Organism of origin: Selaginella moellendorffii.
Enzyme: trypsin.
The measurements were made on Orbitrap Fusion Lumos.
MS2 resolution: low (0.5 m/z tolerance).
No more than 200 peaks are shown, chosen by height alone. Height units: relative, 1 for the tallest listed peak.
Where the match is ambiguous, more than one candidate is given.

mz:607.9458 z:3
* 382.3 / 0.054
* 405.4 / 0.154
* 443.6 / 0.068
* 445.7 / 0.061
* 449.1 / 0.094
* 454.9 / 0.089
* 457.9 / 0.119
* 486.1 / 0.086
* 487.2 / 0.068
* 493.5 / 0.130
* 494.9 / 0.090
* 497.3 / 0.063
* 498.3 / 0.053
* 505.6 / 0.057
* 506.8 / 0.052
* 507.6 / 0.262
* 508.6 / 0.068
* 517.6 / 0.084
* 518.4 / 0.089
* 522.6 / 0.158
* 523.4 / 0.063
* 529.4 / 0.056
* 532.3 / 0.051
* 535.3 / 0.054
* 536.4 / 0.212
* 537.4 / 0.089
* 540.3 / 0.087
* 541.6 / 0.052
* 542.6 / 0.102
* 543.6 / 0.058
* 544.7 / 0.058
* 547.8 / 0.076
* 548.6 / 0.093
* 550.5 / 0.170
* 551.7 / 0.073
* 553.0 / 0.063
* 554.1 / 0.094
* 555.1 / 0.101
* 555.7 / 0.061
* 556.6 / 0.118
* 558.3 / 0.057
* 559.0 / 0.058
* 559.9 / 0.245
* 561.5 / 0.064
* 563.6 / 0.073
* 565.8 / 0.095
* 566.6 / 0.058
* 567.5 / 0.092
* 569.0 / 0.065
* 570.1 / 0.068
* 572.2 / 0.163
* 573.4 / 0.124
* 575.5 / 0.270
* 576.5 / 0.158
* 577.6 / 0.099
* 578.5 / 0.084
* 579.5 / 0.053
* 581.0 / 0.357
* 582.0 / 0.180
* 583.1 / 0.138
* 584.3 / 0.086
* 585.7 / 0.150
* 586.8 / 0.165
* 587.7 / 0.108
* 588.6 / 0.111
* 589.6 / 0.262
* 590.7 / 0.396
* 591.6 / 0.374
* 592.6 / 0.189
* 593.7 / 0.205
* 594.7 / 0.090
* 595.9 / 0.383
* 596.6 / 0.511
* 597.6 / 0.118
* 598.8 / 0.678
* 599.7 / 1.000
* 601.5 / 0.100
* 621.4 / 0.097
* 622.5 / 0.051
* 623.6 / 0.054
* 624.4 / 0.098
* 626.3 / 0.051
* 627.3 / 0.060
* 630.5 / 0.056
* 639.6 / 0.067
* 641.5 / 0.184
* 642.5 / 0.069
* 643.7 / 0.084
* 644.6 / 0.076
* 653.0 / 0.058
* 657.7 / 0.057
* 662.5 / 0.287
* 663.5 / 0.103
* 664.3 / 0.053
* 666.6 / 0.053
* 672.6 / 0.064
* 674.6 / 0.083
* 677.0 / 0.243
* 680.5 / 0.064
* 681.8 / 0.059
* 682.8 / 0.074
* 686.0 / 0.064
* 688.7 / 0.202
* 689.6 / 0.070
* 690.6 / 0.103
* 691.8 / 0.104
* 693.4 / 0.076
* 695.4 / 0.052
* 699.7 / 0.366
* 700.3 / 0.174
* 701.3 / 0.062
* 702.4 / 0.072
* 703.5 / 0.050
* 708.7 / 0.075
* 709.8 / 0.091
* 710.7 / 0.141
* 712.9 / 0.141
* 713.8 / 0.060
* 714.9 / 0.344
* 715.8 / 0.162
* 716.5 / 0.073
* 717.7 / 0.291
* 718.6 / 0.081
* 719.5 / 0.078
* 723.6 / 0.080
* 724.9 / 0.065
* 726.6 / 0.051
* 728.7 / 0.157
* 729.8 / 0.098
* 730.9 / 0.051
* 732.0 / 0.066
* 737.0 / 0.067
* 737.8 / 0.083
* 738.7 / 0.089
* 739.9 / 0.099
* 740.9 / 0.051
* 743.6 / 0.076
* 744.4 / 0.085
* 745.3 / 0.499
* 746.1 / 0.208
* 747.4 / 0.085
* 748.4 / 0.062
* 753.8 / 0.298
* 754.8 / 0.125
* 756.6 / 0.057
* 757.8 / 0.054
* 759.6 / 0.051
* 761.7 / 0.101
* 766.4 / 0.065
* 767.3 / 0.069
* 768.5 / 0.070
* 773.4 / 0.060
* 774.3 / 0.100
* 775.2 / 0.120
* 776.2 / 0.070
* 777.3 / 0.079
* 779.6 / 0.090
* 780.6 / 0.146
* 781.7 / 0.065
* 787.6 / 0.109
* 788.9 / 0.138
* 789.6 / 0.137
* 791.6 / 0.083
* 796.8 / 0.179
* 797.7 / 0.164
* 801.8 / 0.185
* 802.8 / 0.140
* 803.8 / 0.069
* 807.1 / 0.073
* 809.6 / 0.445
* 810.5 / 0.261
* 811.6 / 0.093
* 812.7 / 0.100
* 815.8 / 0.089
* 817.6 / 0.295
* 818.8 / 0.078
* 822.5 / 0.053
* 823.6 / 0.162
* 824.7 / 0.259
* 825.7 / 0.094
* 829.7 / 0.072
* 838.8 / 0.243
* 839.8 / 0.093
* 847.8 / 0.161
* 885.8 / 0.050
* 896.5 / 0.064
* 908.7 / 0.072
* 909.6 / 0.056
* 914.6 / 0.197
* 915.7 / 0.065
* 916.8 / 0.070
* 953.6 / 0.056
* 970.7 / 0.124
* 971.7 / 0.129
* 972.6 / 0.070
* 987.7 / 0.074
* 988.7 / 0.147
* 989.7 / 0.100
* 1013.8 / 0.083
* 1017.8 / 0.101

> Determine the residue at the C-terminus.
R (arginine).

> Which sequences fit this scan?
1) EHAFGVSWVM[+15.9949]SGDEVR (0.99)

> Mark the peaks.
454.9 y8^2, 507.6 b9^2, 518.4 y4, 575.5 y5, 581.0 b10^2, 641.5 b6, 642.5 b6 13C, 662.5 y6, 663.5 y6 13C, 775.2 b14^2, 809.6 y7, 810.5 y7 13C, 824.7 b15^2, 914.6 b8, 915.7 b8 13C

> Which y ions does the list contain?
y4, y5, y6, y7 and y8.

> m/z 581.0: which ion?
The m/z 581.0 peak is b10^2, meaning the first 10 residues (EHAFGVSWVM), charge 2+.

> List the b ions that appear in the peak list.
b6, b8, b9, b10, b14 and b15.

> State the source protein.
DUF3598 domain-containing protein (SELMODRAFT_410951, D8RHI8), residues 273 to 288.